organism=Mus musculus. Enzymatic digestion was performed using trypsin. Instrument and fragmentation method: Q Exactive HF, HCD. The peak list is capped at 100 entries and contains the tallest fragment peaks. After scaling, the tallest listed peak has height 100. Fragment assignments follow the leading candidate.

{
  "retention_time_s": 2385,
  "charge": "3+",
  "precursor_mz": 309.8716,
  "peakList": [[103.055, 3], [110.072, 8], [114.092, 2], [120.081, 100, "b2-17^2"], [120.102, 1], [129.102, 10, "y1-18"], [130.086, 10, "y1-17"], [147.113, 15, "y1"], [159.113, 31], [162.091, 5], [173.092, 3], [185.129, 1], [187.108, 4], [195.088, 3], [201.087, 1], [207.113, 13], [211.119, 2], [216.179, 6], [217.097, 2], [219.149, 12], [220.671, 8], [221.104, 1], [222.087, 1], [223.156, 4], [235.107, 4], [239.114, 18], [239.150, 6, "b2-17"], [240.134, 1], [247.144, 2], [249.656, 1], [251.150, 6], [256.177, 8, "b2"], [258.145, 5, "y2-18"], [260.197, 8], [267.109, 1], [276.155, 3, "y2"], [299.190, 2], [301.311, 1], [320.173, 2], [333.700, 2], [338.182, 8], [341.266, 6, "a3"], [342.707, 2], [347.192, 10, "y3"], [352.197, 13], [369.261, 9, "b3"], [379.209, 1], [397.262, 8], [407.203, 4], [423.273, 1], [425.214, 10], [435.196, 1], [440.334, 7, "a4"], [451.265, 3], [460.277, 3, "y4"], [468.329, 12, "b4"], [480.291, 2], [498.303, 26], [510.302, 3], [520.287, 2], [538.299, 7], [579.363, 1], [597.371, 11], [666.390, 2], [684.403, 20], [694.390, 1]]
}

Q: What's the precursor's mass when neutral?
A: The neutral mass is 926.593 Da, from (m/z − 1.00728) × 3.

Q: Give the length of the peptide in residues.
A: 8 residues.

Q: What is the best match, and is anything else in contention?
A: VRLVIAEK [firm, 99%]

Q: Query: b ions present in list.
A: b2, b3 and b4.

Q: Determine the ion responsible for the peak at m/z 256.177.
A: m/z 256.177 is labelled b2, which refers to the first 2 residues (VR), charge 1+.

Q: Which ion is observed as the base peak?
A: What appears at m/z 120.081 is b2-17^2, namely the first 2 residues (VR), charge 2+ after loss of ammonia.

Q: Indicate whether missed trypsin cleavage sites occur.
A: 1, after R2.